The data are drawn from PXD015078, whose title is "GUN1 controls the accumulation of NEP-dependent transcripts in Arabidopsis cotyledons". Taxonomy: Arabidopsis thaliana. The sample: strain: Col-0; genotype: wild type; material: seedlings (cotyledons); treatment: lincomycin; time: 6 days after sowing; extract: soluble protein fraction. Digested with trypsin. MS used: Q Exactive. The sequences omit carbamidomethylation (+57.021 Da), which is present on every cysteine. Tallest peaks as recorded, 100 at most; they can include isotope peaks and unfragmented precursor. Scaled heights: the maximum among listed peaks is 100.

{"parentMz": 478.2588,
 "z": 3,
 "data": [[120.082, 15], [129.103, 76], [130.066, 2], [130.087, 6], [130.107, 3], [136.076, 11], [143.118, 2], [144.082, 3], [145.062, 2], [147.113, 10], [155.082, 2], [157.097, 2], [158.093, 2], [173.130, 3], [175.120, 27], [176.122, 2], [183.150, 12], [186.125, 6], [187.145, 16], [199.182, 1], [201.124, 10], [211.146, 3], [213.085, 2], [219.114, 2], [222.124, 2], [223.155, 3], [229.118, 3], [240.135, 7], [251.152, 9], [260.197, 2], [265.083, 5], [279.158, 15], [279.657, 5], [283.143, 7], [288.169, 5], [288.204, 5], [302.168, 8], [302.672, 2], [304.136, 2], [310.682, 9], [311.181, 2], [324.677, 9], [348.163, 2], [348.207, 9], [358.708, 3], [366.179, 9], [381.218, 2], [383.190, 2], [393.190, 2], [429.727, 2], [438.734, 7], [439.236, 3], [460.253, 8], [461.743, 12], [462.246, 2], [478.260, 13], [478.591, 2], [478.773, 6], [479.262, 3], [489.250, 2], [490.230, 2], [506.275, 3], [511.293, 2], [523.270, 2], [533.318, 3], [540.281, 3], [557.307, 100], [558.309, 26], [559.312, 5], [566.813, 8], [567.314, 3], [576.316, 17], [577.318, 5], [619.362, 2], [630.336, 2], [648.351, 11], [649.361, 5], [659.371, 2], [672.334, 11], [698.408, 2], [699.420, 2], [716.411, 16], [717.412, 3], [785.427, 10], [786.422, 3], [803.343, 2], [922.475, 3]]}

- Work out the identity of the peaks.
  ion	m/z
y1 +R	175.120
y4 +GLD	460.253
y5 +P	557.307
y5(2+)	279.158
y6 +D	672.334
y7 +L	785.427
y8 +H	922.475
y8(2+)	461.743
y10(2+) +PL	566.813
y12(2+) +GK	659.371
b5	511.293
b6 +H	648.351
b6(2+)	324.677
b7(2+) +L	381.218
b8(2+) +D	438.734
y1-NH3	158.093
y5-NH3	540.281
b3-H2O	283.143
b6-H2O	630.336
b8-H2O(2+)	429.727
a2	145.062
precursor(3+)	478.260
internal PG	155.082
internal PL-CO	183.150
internal GK	186.125
internal LD-CO	201.124
internal PL	211.146
internal LH-CO	223.155
internal LD	229.118
internal LH	251.152
internal PLH	348.207
internal HLD	366.179
internal LHLD	479.262
internal PLHLD	576.316
y1 13C	176.122
y5(2+) 13C	279.657
b8(2+) 13C	439.236
y8(2+) 13C	462.246
precursor(3+) 13C	478.591
y5 13C	558.309
y5 13C2	559.312
y10(2+) 13C	567.314
internal PLHLD 13C	577.318

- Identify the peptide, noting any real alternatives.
  N[Deamidated]GKPLHLDPGLDR
Estimated confidence: near certain, 99%